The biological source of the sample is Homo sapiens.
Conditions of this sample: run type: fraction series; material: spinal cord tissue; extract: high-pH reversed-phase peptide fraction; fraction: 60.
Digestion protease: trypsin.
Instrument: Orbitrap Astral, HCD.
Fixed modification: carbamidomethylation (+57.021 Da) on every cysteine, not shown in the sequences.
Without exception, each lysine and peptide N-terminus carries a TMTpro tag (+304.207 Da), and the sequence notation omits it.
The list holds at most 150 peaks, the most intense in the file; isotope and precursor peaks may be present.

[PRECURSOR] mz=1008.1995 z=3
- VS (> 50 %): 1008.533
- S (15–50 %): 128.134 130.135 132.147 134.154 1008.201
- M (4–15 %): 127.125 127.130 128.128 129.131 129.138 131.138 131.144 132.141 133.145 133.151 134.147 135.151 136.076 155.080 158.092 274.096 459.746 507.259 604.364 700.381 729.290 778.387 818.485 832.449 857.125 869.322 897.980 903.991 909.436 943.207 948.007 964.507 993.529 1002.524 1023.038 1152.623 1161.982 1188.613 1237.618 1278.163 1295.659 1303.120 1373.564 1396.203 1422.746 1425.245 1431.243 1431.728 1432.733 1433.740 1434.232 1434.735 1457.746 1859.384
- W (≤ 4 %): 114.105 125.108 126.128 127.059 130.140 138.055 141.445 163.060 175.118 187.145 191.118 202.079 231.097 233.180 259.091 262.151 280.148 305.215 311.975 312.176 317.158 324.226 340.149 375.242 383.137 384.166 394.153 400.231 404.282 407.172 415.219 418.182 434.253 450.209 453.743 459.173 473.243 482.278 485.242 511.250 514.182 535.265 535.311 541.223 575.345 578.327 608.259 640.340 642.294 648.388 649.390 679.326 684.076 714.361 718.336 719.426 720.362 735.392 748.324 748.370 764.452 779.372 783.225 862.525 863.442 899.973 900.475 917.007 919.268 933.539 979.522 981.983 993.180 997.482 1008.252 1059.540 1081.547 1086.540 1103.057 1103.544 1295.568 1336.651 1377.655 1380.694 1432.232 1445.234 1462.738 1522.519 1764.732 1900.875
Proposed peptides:
1. ETLAVNYEKEEEFLTNELSR (99%)
Modifications: only the fixed ones
Chemical formula: C121[13C]14H214N28[15N]4O45
Theoretical neutral mass: 3021.5792 Da
Error: -0.8 ppm
Intensity explained: 52%
Bond coverage: 14 of 19
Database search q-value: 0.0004
Order not fixed by the main ion series: N6-Y7, K9-E10, T15-E17
Ions assigned:
126.128 reporter
127.125 reporter
127.130 reporter
128.128 reporter
128.134 reporter
129.131 reporter
129.138 reporter
130.135 reporter
130.140 reporter
131.138 reporter
131.144 reporter
132.141 reporter
132.147 reporter
133.145 reporter
133.151 reporter
134.147 reporter
134.154 reporter
135.151 reporter
136.076 Y immonium
158.092 y1-NH3
175.118 y1
262.151 y2
305.215 tag ion
375.242 y3
434.253 b1
535.311 b2
648.388 b3
649.390 b3 M+1
719.426 b4
818.485 b5
832.449 y7
899.973 y12++
900.475 y12++ M+1
964.507 y13++
979.522 y8
1002.524 parent-NH3+++
1008.201 parent+++
1008.533 parent+++ M+1
1103.057 y15++
1152.623 b14++
1237.618 y10